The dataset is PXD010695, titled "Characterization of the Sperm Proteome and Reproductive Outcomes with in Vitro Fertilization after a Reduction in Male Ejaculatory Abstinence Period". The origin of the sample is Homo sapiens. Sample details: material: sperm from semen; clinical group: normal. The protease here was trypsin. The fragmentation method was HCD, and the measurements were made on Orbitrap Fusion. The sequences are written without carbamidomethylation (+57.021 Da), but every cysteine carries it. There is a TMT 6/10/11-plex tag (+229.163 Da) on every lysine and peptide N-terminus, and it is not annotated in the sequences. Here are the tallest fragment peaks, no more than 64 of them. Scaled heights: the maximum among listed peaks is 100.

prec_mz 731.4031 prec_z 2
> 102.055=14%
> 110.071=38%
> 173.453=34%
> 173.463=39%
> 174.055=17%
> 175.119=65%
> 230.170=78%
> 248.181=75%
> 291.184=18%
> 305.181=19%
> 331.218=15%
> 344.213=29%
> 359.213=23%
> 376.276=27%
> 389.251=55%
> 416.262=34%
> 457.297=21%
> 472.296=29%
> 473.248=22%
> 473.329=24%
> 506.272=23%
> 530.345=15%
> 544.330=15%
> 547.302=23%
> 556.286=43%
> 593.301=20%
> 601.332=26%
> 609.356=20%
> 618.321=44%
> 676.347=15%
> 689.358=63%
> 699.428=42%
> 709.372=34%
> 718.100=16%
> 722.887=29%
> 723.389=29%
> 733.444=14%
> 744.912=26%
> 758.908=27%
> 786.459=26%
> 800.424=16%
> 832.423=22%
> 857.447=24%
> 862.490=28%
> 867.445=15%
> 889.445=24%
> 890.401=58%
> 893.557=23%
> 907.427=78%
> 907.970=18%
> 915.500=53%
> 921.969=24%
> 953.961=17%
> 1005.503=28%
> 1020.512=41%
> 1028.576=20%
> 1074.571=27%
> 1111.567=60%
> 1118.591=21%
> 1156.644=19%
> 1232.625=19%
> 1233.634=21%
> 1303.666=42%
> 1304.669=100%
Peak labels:
175.12 y1
547.30 y4
676.35 y5
1005.50 y8
1118.59 y9
344.21 b1
457.30 b2
544.33 b3
786.46 b5
915.50 b6
1028.58 b7
1156.64 b8
722.89 precursor-17^2
102.06 imm. E
230.17 tag ion
723.39 precursor-17^2 isotope
Ranked matches:
1) NLSLEELQMR, 99%
PTMs: only the fixed ones | Elemental formula: C59[13C]4H109N16[15N]O20S | Error: +3.9 ppm | Matched intensity: 24% | Bond coverage: 8 of 9 | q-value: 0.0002 | Source protein: Serine/threonine-protein kinase 3 (STK3, Q13188) | Neutral mass: 1460.792 Da | Order taken from the database: L4-E5